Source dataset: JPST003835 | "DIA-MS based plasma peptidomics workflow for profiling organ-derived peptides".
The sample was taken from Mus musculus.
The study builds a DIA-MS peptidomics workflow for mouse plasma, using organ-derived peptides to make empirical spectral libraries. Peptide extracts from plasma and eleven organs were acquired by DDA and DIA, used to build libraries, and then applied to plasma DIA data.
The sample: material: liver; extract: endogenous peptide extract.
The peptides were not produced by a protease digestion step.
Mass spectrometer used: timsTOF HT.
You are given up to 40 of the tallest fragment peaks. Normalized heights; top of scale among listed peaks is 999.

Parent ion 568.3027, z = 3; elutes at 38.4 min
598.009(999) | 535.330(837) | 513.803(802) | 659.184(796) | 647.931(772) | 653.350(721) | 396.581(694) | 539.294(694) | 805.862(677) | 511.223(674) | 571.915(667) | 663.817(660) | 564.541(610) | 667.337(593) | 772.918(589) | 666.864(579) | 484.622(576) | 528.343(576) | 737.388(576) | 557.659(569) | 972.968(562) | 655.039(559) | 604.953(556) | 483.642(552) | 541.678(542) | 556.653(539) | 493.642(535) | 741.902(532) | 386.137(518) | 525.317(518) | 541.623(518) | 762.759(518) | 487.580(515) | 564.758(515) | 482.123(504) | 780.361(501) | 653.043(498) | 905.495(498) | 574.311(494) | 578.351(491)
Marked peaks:
535.33: y(9) 2+
772.92: y(13) 2+
653.35: b(12)-NH3 2+
Proposed peptides: {"GTNVM[Oxidation]DVHLLILHPQ": "uncertain"}